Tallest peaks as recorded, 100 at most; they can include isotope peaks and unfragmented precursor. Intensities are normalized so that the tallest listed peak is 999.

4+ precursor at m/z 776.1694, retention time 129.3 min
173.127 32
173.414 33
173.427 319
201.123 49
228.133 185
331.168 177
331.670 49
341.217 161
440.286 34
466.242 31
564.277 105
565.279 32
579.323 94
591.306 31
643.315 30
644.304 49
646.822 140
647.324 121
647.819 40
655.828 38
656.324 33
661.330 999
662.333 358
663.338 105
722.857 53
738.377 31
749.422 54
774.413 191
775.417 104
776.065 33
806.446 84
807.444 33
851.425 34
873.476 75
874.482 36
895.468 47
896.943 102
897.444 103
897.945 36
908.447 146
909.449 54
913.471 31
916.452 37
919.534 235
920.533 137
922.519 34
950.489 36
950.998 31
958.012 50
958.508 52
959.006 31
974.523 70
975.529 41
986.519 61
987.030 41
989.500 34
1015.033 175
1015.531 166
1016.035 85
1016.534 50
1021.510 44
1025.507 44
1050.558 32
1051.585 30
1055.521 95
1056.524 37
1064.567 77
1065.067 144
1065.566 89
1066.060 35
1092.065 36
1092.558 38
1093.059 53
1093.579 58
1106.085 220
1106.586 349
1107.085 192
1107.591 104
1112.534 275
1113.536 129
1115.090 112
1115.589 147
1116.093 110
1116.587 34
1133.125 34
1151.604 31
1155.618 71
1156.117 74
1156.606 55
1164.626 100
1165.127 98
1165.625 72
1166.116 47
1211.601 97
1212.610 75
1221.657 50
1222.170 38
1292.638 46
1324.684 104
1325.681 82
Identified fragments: 564.277 -> y4; 661.330 -> y5; 331.168 -> y5++; 774.413 -> y6; 873.476 -> y7; 974.523 -> y8; 950.489 -> y17++; 1092.065 -> y19++; 228.133 -> b2; 466.242 -> b4; 579.323 -> b5; 749.422 -> b7; 806.446 -> b8; 919.534 -> b9; 958.012 -> b17++; 986.519 -> b18++; 1015.033 -> b19++; 1064.567 -> b20++; 1115.090 -> b21++; 1164.626 -> b22++; 643.315 -> y5-H2O; 644.304 -> y5-NH3; 1106.085 -> b21-H2O++; 1106.586 -> b21-NH3++; 1155.618 -> b22-H2O++; 173.127 -> int VT-CO; 201.123 -> int VT; 341.217 -> int IGIG; 331.670 -> y5++ isotope; 565.279 -> y4 isotope; 662.333 -> y5 isotope; 663.338 -> y5 2nd isotope; 775.417 -> y6 isotope; 807.444 -> b8 isotope; 874.482 -> y7 isotope; 920.533 -> b9 isotope; 950.998 -> y17++ isotope; 958.508 -> b17++ isotope; 959.006 -> b17++ 2nd isotope; 975.529 -> y8 isotope; 1015.531 -> b19++ isotope; 1016.035 -> b19++ 2nd isotope; 1016.534 -> b19++ 3rd isotope; 1065.067 -> b20++ isotope; 1065.566 -> b20++ 2nd isotope; 1066.060 -> b20++ 3rd isotope; 1092.558 -> y19++ isotope; 1093.059 -> y19++ 2nd isotope; 1107.085 -> b21-NH3++ isotope; 1107.591 -> b21-NH3++ 2nd isotope; 1115.589 -> b21++ isotope; 1116.093 -> b21++ 2nd isotope; 1116.587 -> b21++ 3rd isotope; 1156.117 -> b22-H2O++ isotope; 1165.127 -> b22++ isotope; 1165.625 -> b22++ 2nd isotope; 1166.116 -> b22++ 3rd isotope
Top candidate: LNTHIGIGIPWDLDRNVGGVTVLPPYER - 99%
Share of listed intensity explained: 69%; Backbone bonds with an ion: 15 of 27; From protein: Putative glucose-1-phosphate adenylyltransferase (CLOSTASPAR_00764, C0CUS2); Taxon: [Clostridium] asparagiforme; Observed mass: 3100.648 Da; Order taken from the database: L1-N2, T3-H4, G6-I7, P10-W11, D12-V17, P25-R28

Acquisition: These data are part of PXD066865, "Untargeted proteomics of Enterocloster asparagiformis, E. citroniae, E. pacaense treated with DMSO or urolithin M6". Sample conditions: material: cell lysate; treatment: vehicle (DMSO); time: 4 h. Peptides were produced with trypsin as the protease. The data come from Orbitrap Fusion.